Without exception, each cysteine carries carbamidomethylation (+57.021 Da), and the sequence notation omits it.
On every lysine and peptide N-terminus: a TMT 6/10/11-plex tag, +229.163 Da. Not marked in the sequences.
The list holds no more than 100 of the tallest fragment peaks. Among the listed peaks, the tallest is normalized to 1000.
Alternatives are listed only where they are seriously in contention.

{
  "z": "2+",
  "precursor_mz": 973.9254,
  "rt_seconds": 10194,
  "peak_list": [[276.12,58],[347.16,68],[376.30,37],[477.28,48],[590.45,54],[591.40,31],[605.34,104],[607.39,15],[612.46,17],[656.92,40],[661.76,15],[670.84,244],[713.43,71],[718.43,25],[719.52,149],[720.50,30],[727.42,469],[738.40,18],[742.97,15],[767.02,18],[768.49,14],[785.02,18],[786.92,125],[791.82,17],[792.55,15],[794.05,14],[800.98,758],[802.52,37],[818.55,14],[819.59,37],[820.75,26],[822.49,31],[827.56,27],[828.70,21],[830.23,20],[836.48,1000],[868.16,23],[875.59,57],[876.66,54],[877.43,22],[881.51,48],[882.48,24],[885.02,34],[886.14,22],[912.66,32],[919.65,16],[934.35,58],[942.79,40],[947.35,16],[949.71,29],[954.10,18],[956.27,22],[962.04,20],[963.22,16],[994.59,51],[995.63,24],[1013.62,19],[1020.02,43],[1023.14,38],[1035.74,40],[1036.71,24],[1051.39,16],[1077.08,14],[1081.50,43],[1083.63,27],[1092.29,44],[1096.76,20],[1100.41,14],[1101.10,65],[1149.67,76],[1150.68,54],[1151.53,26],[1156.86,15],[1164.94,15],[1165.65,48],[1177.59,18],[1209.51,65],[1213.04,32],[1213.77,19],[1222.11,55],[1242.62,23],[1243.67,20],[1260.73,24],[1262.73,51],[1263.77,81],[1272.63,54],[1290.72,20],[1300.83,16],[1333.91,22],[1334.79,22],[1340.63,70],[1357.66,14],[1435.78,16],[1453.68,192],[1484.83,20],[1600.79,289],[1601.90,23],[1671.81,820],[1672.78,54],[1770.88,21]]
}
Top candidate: YCEHDFQMLFAPC 0.99
Mods: only the fixed ones
Calculated mass: 1945.8364 Da
Bond coverage: 7 of 12
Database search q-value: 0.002
Termini: one end was not made by the enzyme
Residues the ladder does not order: Y1-D5, P12-C13
Peak identities: 836.48 b11 2+, 1671.81 b11, 800.98 b10 2+, 727.42 b9 2+, 1600.79 b10, 670.84 b8 2+, 1453.68 b9, 605.34 b7 2+, 1340.63 b8, 347.16 y3, 1209.51 b7, 276.12 y2, 934.35 b5, 1672.78 b11 13C, 1081.50 b6, 1601.90 b10 13C

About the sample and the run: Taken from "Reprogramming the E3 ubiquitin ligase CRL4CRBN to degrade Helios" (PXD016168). The sample comes from Homo sapiens. Experimental condition: run type: fraction series; strain: Jurkat; material: cells; health: T-cell acute lymphoblastic leukemia cell line; time: 4 hours; tmt channels: vehicle (DMSO) x3, ALV1 1 µM, ALV2 1 µM; fraction: 22. Digestion protease: trypsin. Fragmentation: CID; instrument: Orbitrap Fusion Lumos. Fragments were measured at unit resolution, so match them within 0.5 m/z.